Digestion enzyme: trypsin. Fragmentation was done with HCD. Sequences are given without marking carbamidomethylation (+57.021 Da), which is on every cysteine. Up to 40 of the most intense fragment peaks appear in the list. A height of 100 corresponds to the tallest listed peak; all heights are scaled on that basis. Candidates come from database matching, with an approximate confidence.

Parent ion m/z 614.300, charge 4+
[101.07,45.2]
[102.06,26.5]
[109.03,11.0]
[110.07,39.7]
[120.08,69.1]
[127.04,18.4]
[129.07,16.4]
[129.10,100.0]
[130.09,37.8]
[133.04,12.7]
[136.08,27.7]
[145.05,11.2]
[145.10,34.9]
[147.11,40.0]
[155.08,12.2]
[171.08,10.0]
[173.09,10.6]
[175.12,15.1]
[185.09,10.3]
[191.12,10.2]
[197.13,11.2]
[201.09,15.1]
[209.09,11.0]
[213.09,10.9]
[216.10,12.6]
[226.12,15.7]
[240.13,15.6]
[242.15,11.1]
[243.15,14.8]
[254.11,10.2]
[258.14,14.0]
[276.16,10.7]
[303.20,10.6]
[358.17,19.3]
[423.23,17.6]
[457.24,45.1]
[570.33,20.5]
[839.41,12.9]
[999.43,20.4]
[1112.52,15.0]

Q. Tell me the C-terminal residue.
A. K = lysine.

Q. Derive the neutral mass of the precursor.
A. 2453.171 Da, found by subtracting 1.00728 from the m/z and multiplying the difference by 4.

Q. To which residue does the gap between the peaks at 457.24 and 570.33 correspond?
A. The difference is 113.09, which corresponds to leucine or isoleucine (L/I), residue mass 113.08.

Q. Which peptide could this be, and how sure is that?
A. NKDVLQAETSQQLCCQKFEK (99%)

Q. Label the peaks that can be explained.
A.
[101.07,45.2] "immonium Q"
[102.06,26.5] "immonium E"
[109.03,11.0] "none"
[110.07,39.7] "none"
[120.08,69.1] "immonium F"
[127.04,18.4] "none"
[129.07,16.4] "none"
[129.10,100.0] "y1-H2O"
[130.09,37.8] "y1-NH3"
[133.04,12.7] "immonium C(cam)"
[136.08,27.7] "none"
[145.05,11.2] "none"
[145.10,34.9] "none"
[147.11,40.0] "y1"
[155.08,12.2] "none"
[171.08,10.0] "b3-NH3++"
[173.09,10.6] "int. AE-CO"
[175.12,15.1] "none"
[185.09,10.3] "none"
[191.12,10.2] "none"
[197.13,11.2] "none"
[201.09,15.1] "int. AE"
[209.09,11.0] "none"
[213.09,10.9] "none"
[216.10,12.6] "int. SQ"
[226.12,15.7] "b2-NH3"
[240.13,15.6] "none"
[242.15,11.1] "int. LQ"
[243.15,14.8] "b2"
[254.11,10.2] "none"
[258.14,14.0] "y2-H2O"
[276.16,10.7] "y2"
[303.20,10.6] "none"
[358.17,19.3] "b3"
[423.23,17.6] "y3"
[457.24,45.1] "b4"
[570.33,20.5] "b5"
[839.41,12.9] "y6"
[999.43,20.4] "y7"
[1112.52,15.0] "y8"